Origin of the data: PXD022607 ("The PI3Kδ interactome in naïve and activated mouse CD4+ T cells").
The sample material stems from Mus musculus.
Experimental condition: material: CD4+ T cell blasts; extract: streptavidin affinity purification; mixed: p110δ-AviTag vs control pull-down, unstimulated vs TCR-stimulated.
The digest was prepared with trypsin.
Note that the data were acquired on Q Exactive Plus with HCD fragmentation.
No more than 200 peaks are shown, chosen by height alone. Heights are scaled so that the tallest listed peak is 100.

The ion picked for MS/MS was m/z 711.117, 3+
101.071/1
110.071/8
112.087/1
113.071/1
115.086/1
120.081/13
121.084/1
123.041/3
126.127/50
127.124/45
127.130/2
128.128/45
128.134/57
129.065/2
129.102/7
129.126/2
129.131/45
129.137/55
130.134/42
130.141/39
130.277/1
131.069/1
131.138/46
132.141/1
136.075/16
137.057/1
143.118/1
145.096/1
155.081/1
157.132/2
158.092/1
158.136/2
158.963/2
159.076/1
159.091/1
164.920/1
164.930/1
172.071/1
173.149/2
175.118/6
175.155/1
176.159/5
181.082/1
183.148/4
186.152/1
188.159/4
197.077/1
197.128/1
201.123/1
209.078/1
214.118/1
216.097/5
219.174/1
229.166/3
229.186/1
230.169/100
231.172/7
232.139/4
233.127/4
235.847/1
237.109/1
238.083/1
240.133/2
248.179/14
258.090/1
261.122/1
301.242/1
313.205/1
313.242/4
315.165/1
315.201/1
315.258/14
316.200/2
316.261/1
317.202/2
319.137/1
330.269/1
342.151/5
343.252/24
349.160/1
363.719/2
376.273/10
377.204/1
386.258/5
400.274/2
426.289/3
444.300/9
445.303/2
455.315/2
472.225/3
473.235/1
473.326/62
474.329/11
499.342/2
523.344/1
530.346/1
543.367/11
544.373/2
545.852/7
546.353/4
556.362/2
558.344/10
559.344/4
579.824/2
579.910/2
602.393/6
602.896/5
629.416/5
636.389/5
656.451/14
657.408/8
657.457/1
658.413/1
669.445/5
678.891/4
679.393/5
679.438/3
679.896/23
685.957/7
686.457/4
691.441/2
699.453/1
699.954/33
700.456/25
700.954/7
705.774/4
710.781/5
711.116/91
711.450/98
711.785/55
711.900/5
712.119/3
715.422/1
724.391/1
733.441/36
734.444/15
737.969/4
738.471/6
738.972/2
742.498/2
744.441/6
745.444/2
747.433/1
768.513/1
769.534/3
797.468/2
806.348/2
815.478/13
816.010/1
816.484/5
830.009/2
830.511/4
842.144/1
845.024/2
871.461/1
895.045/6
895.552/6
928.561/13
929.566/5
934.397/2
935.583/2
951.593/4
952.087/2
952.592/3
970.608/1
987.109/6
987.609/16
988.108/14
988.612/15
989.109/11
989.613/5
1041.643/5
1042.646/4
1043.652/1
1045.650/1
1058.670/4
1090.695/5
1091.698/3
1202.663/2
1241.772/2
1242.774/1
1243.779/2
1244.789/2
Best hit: (+229.16)-ITNVSAIIK(+229.16)PYPK(+229.16) (near certain, 99%)
Modifications: a TMT 6/10/11-plex tag on the N-terminus, a TMT 6/10/11-plex tag on K9 and a TMT 6/10/11-plex tag on K13; Elemental formula: C92[13C]12H174N19[15N]3O24; Matched intensity: 77%; Bonds covered: 12 of 12; Protein: Phosphatidylinositol 4-kinase alpha (Pi4ka, E9Q3L2); Position in protein: 1744-1756; Protein's organism: Mus musculus; Measured neutral mass: 2130.329 Da
Interpreted peaks:
| m/z | ion |
|---|---|
| 126.127 | tag reporter |
| 127.124 | tag reporter |
| 127.130 | tag reporter |
| 128.128 | tag reporter |
| 128.134 | tag reporter |
| 129.126 | tag reporter |
| 129.131 | tag reporter |
| 129.137 | tag reporter |
| 130.134 | tag reporter |
| 130.141 | tag reporter |
| 131.138 | tag reporter |
| 132.141 | tag reporter 13C |
| 136.075 | imm Y |
| 159.076 | internal-SA |
| 214.118 | internal-NV |
| 216.097 | internal-TN |
| 230.169 | intact tag |
| 231.172 | intact tag 13C |
| 233.127 | internal-PY-28 |
| 261.122 | internal-PY |
| 315.165 | internal-TNV |
| 315.258 | a1 |
| 316.261 | a1 13C |
| 343.252 | b1 |
| 376.273 | y1 |
| 426.289 | b2-18 |
| 444.300 | b2 |
| 445.303 | b2 13C |
| 455.315 | y2-18 |
| 473.326 | y2 |
| 474.329 | y2 13C |
| 530.346 | a3 |
| 545.852 | y5(2+) |
| 546.353 | y5(2+) 13C |
| 558.344 | b3 |
| 559.344 | b3 13C |
| 602.393 | y6(2+) |
| 602.896 | y6(2+) 13C |
| 629.416 | a4 |
| 636.389 | y3 |
| 657.408 | b4 |
| 658.413 | b4 13C |
| 691.441 | b9-17(2+) |
| 699.954 | b9(2+) |
| 700.456 | b9(2+) 13C |
| 700.954 | b9(2+) 13C2 |
| 711.116 | precursor(3+) |
| 711.450 | precursor(3+) 13C |
| 711.785 | precursor(3+) 13C2 |
| 712.119 | precursor(3+) 13C3 |
| 733.441 | y4 |
| 734.444 | y4 13C |
| 737.969 | y9(2+) |
| 738.471 | y9(2+) 13C |
| 738.972 | y9(2+) 13C2 |
| 744.441 | b5 |
| 745.444 | b5 13C |
| 797.468 | b6-18 |
| 815.478 | b6 |
| 816.484 | b6 13C |
| 830.009 | b11(2+) |
| 895.045 | y12(2+) |
| 895.552 | y12(2+) 13C |
| 928.561 | b7 |
| 929.566 | b7 13C |
| 1041.643 | b8 |
| 1042.646 | b8 13C |
| 1043.652 | b8 13C2 |
| 1090.695 | y5 |
| 1091.698 | y5 13C |